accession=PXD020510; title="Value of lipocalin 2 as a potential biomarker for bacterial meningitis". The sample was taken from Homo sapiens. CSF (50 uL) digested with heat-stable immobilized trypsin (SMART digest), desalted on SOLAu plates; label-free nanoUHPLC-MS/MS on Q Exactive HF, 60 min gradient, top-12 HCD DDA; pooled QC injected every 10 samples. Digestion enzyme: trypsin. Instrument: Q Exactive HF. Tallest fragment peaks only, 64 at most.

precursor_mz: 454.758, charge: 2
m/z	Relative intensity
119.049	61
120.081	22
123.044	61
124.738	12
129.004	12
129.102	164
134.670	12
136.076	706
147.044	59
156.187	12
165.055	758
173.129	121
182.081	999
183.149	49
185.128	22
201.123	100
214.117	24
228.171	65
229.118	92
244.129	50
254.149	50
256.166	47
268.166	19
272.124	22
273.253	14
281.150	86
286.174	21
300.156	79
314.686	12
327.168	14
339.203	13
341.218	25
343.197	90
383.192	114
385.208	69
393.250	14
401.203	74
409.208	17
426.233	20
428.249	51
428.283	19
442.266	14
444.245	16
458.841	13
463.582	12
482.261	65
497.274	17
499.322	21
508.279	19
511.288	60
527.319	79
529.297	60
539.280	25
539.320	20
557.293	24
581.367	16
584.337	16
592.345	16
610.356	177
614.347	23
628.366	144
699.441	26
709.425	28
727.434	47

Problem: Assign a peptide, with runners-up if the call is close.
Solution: VKDLATVY
Confidence: 0.95

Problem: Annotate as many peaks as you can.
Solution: 182.081: y1, 281.150: y2, 228.171: b2, 343.197: b3, 527.319: b5, 628.366: b6, 314.686: b6^2+, 727.434: b7, 610.356: b6-H2O, 709.425: b7-H2O, 499.322: a5, 699.441: a7, 173.129: int. TV-CO, 185.128: int. LA, 201.123: int. TV, 229.118: int. DL, 244.129: int. KD, 268.166: int. LAT-H2O, 286.174: int. LAT, 300.156: int. DLA, 401.203: int. DLAT, 428.249: int. KDLA, 136.076: Y immonium